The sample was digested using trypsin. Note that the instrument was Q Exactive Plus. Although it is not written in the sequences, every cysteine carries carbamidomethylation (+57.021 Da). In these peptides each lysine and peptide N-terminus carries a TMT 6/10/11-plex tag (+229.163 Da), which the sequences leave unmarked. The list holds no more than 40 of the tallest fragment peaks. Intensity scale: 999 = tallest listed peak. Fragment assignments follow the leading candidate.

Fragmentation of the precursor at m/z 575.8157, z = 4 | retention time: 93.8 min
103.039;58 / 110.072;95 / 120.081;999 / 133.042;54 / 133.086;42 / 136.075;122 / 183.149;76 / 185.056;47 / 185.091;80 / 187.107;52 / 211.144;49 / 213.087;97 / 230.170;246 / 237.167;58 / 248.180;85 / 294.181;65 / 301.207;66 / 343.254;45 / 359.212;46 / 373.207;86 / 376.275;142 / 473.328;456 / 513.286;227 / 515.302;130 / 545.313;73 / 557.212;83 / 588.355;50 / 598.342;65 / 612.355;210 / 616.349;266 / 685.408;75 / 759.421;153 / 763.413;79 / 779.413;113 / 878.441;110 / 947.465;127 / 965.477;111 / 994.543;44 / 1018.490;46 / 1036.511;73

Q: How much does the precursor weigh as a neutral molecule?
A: 2299.234 Da = 4 × (m/z − 1.00728).

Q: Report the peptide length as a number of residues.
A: The peptide is 17 residues long.

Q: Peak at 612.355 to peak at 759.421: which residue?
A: The match is phenylalanine (F): gap 147.066, residue mass 147.068.

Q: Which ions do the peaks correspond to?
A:
| m/z | ion |
|---|---|
| 376.275 | y1 |
| 473.328 | y2 |
| 237.167 | y2++ |
| 588.355 | y3 |
| 685.408 | y4 |
| 301.207 | b1 |
| 513.286 | b3 |
| 612.355 | b4 |
| 759.421 | b5 |
| 183.149 | internal PL-CO |
| 185.091 | internal PD-CO |
| 211.144 | internal PL |
| 213.087 | internal PD |
| 120.081 | imm F |
| 133.042 | imm C(cam) |
| 230.170 | cleaved tag |

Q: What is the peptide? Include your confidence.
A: APDVFPLTICGNTPDPK
Confidence: firm
Alternatives: none

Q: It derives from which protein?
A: Immunoglobulin heavy constant mu (IGHM, H9GZQ9), residues 135 to 151.

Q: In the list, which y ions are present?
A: y1, y2, y3 and y4.

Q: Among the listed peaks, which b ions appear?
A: b1, b3, b4 and b5.

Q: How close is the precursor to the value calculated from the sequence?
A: Calc. m/z 575.8145, error +2.1 ppm.